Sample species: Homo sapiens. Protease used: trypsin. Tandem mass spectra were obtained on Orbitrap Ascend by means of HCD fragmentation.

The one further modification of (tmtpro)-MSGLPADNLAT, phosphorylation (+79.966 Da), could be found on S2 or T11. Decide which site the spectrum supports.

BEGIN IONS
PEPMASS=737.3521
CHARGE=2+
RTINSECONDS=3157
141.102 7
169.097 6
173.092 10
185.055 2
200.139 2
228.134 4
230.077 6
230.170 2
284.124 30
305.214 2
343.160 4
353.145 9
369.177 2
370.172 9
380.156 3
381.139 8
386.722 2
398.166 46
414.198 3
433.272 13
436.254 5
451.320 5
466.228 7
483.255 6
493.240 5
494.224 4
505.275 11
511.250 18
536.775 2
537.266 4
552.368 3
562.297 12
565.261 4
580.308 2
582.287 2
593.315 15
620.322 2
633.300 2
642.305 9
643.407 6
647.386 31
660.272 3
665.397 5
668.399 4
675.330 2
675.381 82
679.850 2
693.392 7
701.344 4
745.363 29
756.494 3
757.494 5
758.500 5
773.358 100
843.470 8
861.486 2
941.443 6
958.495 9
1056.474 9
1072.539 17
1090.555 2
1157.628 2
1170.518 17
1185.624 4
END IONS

The site turns out to be S2: (tmtpro)-MS(ph)GLPADNLAT. b(4) at 773.358, b(7) at 1056.474 and b(8) at 1170.518 will fit S2 but will not fit T11.

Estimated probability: 99%
What each peak is:
- b(4), 773.36
- b(4)-H3PO4, 675.38
- int(PADN), 398.17
- int(PAD), 284.12
- a(4), 745.36
- int(PADNL), 511.25
- b(8)-H3PO4, 1072.54
- b(8), 1170.52
- b(3)-H3PO4, 562.30
- b(2)-H3PO4, 505.28
- y(2)-H2O, 173.09
- b(7)-H3PO4, 958.50
- b(7), 1056.47
- b(6)-H3PO4, 843.47
- int(PA-CO), 141.10
- int(PA), 169.10
- int(DN), 230.08
- b(6), 941.44
- b(1), 436.25
- int(DNL), 343.16
- int(NL), 228.13
- y(7), 701.34
- b(9)-H3PO4, 1185.62
- b(3), 660.27
- int(ADNL), 414.20
- int(NL-CO), 200.14
- whole tag, 305.21
- int(PADNLA), 582.29